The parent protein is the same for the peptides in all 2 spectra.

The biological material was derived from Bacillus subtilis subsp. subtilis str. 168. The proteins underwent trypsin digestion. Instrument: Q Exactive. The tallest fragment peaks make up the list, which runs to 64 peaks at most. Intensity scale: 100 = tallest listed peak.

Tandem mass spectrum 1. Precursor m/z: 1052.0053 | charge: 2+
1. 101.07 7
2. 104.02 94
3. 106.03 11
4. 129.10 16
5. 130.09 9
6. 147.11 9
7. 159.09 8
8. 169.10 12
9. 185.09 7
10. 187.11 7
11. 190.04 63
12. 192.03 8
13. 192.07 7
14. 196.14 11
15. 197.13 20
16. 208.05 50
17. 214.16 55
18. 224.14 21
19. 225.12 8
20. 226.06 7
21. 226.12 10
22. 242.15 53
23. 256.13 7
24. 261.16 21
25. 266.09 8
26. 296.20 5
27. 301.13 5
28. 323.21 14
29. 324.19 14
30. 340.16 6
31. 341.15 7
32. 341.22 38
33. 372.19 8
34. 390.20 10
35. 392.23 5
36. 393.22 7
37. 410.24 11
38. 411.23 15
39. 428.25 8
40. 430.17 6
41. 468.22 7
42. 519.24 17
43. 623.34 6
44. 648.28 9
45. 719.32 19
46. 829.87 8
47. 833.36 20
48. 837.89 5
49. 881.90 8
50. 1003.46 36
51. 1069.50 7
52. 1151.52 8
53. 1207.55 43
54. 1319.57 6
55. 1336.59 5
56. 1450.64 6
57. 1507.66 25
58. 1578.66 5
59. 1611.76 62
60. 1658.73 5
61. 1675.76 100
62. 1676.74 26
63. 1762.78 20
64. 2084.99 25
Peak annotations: 1675.76: y16; 214.16: a2; 242.15: b2; 1207.55: y11; 341.22: b3; 1003.46: y9; 1507.66: y14; 261.16: y2; 224.14: b2-H2O; 833.36: y7; 1762.78: y17; 719.32: y6; 519.24: y4; 129.10: y1-H2O; 411.23: b4-NH3; 324.19: b3-NH3; 323.21: b3-H2O; 169.10: PA internal; 410.24: b4-H2O; 226.12: PAG internal; 390.20: y3; 147.11: y1; 648.28: y5; 130.09: y1-NH3; 881.90: y17²⁺; 829.87: y16-NH3²⁺; 428.25: b4; 372.19: y3-H2O; 225.12: b2-NH3; 256.13: SPA internal; 101.07: a1; 185.09: SP internal; 187.11: VS internal; 1319.57: y12-NH3; 1450.64: y13; 340.16: PAGN internal; 1658.73: y16-NH3; 1336.59: y12
Peptide matches:
1) QLVSPAGNQ(+0.98)GFGLNAEEENK - 85%
2) QLVSPAGN(+0.98)QGFGLNAEEENK - 15%
Localization is not certain.

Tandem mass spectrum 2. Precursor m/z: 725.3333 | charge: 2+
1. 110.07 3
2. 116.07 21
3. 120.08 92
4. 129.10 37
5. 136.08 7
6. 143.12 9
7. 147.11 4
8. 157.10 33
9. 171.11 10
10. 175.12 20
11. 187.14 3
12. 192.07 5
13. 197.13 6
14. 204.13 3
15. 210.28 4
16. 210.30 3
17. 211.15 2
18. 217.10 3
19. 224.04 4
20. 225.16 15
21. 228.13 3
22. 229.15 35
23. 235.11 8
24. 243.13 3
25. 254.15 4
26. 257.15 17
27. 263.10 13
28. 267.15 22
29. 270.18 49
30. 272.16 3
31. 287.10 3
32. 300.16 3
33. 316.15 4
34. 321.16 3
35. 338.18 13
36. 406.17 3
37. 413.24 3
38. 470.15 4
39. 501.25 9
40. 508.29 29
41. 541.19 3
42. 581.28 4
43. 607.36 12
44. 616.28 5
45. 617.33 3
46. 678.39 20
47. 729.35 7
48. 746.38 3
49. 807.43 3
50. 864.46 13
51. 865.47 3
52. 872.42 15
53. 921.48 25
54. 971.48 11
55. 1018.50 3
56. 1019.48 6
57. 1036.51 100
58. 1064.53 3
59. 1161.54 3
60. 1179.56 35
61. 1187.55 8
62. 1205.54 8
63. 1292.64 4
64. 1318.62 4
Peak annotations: 120.08: immonium F; 175.12: y1; 872.42: y6; 338.18: y2; 263.10: b2; 971.48: y7; 501.25: y3; 235.11: a2; 1187.55: y9; 136.08: immonium Y; 729.35: y5; 616.28: y4; 316.15: SEV internal; 321.16: y2-NH3
Peptide matches:
1) FDSEVE(+14.02)IDYYR - 90%

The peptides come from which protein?
Aconitate hydratase A (citB, P09339).

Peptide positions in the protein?
QLVSPAGNQGFGLNAEEENK (404-423), FDSEVEIDYYR (883-893).

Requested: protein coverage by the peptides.
The coverage comes to 31 of 909 residues, or 3%.